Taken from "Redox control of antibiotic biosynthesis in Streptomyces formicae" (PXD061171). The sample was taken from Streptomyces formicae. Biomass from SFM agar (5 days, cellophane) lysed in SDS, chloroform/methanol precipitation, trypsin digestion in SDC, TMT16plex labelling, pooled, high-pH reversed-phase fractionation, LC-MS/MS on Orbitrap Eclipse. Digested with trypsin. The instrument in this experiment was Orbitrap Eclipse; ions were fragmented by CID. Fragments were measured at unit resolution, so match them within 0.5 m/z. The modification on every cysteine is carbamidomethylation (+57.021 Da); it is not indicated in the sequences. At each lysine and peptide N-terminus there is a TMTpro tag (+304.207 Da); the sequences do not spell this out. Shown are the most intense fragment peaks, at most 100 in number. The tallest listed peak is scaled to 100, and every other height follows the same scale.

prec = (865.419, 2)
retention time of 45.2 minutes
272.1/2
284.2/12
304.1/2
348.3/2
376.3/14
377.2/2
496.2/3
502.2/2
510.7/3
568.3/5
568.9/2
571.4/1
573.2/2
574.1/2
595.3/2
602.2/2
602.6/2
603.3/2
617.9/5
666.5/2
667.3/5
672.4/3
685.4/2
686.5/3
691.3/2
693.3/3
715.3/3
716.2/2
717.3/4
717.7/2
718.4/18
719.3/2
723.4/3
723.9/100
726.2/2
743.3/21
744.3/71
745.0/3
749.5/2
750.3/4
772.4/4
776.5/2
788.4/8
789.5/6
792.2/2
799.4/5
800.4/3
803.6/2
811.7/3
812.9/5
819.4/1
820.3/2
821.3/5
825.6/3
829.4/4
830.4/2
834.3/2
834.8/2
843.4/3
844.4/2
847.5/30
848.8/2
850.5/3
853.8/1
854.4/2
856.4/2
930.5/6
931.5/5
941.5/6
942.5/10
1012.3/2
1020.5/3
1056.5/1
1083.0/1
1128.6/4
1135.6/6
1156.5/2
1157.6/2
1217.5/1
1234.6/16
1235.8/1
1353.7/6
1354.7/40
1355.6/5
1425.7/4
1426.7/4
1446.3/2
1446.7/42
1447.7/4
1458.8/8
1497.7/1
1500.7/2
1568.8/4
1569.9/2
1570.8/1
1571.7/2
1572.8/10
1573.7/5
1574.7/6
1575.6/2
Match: TNRDNDDVPDPPA
ID confidence: 0.99
Measured neutral mass: 1728.823 Da
Assigned peaks: 284.2 y3; 496.2 y5; 595.3 y6; 723.9 b10^2+; 825.6 y8; 856.4 parent-H2O^2+; 1020.5 b6; 1135.6 b7; 1234.6 b8; 1235.8 b8 13C; 1446.7 b10; 1447.7 b10 13C